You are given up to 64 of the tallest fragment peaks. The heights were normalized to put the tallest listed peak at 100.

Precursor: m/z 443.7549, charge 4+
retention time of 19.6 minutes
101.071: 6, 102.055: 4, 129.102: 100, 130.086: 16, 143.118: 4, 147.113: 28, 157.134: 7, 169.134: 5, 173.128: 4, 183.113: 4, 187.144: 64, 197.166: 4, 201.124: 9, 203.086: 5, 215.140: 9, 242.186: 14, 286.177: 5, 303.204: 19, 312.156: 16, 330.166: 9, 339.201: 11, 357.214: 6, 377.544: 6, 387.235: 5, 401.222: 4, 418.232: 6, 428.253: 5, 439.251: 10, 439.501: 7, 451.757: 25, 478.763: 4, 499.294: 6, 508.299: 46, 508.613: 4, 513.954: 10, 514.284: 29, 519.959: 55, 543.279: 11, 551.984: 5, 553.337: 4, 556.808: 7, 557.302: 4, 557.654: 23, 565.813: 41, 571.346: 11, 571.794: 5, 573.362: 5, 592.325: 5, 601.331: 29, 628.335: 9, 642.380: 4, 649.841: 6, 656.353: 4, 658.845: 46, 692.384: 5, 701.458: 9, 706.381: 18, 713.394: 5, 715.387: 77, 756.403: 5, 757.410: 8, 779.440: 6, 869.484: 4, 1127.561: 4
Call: TLKLDADLERAKDGVK (99%)
Elemental formula: C76H134N22O26; Precursor mass error: +3.7 ppm; Intensity explained: 79%; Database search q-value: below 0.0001; Measured neutral mass: 1770.990 Da
Labelled peaks:
101.071: 6 = none, 102.055: 4 = imm E, 129.102: 100 = y1-H2O+, 130.086: 16 = y1-NH3+, 143.118: 4 = none, 147.113: 28 = y1+, 157.134: 7 = none, 169.134: 5 = none, 173.128: 4 = none, 183.113: 4 = none, 187.144: 64 = a2+, 197.166: 4 = none, 201.124: 9 = none, 203.086: 5 = none, 215.140: 9 = b2+, 242.186: 14 = int(LK), 286.177: 5 = b5++, 303.204: 19 = y3+, 312.156: 16 = none, 330.166: 9 = none, 339.201: 11 = y9+++, 357.214: 6 = int(KLD), 377.544: 6 = y10+++, 387.235: 5 = y7++, 401.222: 4 = y11+++, 418.232: 6 = y4+, 428.253: 5 = int(KLDA), 439.251: 10 = parent-H2O++++, 439.501: 7 = parent-NH3++++, 451.757: 25 = y8++, 478.763: 4 = none, 499.294: 6 = y9-H2O++, 508.299: 46 = y9++, 508.613: 4 = none, 513.954: 10 = none, 514.284: 29 = none, 519.959: 55 = y14+++, 543.279: 11 = none, 551.984: 5 = none, 553.337: 4 = b5-H2O+, 556.808: 7 = y10-H2O++, 557.302: 4 = y10-NH3++, 557.654: 23 = y15+++, 565.813: 41 = y10++, 571.346: 11 = b5+, 571.794: 5 = none, 573.362: 5 = none, 592.325: 5 = y11-H2O++, 601.331: 29 = y11++, 628.335: 9 = none, 642.380: 4 = b6+, 649.841: 6 = y12-H2O++, 656.353: 4 = none, 658.845: 46 = y12++, 692.384: 5 = none, 701.458: 9 = none, 706.381: 18 = y13-H2O++, 713.394: 5 = none, 715.387: 77 = y13++, 756.403: 5 = none, 757.410: 8 = b7+, 779.440: 6 = y14++, 869.484: 4 = none, 1127.561: 4 = none

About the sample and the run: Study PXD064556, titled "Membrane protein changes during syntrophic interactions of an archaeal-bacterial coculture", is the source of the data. Species listed for the study: Nitratidesulfovibrio vulgaris str. Hildenborough and Methanococcus maripaludis S2. The sample: treatment: monoculture; material: whole cells; medium: CCMA medium, anaerobic, 37 °C; time: stationary phase. Peptides were generated by digestion with trypsin. Instrument used: Orbitrap Exploris 480. Fragmentation used: HCD.